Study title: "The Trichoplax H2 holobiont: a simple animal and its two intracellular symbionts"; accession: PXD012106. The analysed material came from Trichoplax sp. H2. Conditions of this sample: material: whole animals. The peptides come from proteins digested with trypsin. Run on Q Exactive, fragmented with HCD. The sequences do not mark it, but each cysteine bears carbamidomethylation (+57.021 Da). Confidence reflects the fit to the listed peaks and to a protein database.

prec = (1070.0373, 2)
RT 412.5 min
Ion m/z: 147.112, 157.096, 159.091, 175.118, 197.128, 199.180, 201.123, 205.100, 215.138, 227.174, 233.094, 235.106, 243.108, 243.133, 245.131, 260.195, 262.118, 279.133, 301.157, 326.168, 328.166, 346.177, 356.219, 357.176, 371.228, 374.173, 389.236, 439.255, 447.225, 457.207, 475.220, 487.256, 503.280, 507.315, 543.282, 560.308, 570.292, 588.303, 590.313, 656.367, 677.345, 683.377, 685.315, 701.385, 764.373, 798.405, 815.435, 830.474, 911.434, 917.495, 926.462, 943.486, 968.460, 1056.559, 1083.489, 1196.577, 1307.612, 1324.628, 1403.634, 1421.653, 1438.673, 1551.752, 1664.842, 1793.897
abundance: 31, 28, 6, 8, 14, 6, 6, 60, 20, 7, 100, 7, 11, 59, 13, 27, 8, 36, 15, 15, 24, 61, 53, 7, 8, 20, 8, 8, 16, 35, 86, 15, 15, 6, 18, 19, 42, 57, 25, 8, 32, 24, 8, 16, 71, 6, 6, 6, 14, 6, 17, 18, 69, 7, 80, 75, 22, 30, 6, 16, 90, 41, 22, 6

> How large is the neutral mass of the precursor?
Computed: 2138.060 Da. Method: (m/z − 1.00728) × 2.

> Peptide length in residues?
19 residues.

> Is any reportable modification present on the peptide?
No, none to report.

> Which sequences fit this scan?
TMLELLNQLDGFSSSNEIK
Assignment confidence: 99%
Next best: none found

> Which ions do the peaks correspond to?
y1 +K at 147.112 | y2 +I at 260.195 | y3 +E at 389.236 | y4 +N at 503.280 | y5 +S at 590.313 | y6 +S at 677.345 | y7 +S at 764.373 | y8 +F at 911.434 | y9 +G at 968.460 | y10 +D at 1083.489 | y11 +L at 1196.577 | y12 +Q at 1324.628 | y13 +N at 1438.673 | y14 +L at 1551.752 | y15 +L at 1664.842 | y16 +E at 1793.897 | b2 +TM at 233.094 | b3 +L at 346.177 | b4 +E at 475.220 | b5 +L at 588.303 | b6 +L at 701.385 | b7 +N at 815.435 | b8 +Q at 943.486 | b9 +L at 1056.559 | y3-H2O at 371.228 | y12-NH3 at 1307.612 | y13-NH3 at 1421.653 | b3-H2O at 328.166 | b4-H2O at 457.207 | b5-H2O at 570.292 | b6-H2O at 683.377 | b7-NH3 at 798.405 | b8-NH3 at 926.462 | a2 at 205.100 | a4 at 447.225 | a5 at 560.308 | internal-LL-CO at 199.180 | internal-LE-CO at 215.138 | internal-LL at 227.174 | internal-FS at 235.106 | internal-NQ at 243.108 | internal-LE at 243.133 | internal-ML at 245.131 | internal-LEL at 356.219 | internal-QLD at 357.176 | internal-MLE at 374.173 | internal-MLEL at 487.256

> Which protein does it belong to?
AAA+ ATPase domain-containing protein (TRIADDRAFT_49668, B3RLD8, Trichoplax adhaerens), residues 274 to 292.

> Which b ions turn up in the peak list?
b2, b3, b4, b5, b6, b7, b8 and b9.